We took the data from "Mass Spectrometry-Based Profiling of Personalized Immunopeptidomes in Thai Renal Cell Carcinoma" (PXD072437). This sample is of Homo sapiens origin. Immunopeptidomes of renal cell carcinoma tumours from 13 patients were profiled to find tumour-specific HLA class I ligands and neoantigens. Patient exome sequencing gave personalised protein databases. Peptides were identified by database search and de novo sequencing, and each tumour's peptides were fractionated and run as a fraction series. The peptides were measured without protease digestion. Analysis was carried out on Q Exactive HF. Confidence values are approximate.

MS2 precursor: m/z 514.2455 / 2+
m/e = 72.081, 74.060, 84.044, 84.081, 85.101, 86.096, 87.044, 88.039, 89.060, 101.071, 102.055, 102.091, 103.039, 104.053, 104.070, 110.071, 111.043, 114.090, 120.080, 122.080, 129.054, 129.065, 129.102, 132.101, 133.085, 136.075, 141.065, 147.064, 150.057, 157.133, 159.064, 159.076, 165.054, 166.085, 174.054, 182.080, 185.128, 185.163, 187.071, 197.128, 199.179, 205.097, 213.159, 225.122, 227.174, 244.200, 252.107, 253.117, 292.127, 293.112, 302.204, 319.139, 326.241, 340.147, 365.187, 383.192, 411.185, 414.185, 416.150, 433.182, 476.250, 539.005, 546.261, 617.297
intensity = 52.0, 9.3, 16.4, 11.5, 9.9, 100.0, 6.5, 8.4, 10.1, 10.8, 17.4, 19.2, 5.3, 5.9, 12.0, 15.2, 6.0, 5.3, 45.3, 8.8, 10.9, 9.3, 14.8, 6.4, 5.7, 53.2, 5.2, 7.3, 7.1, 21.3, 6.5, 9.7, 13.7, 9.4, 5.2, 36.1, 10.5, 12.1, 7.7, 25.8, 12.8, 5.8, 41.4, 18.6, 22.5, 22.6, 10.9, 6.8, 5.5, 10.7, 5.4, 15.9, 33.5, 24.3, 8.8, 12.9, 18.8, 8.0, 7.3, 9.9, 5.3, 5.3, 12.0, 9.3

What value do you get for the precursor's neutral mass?
Multiplying (m/z − 1.00728) by 2 gives a neutral mass of 1026.476 Da.

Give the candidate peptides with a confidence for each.
[Gln->pyro-Glu]-QLDAAINHY (prob. 99%)

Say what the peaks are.
a1 84.044 | Imm-L/I 86.096 | Imm-D 88.039 | Imm-Q 101.071 | Imm-H 110.071 | Imm-Y 136.075 | y1 182.080 | a2 197.128 | b2 225.122 | y2 319.139 | b3 340.147 | int INH 365.187 | a4 383.192 | b4 411.185 | y3-NH3 416.150 | y3 433.182 | y4 546.261 | y5 617.297

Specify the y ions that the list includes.
y1, y2, y3, y4 and y5.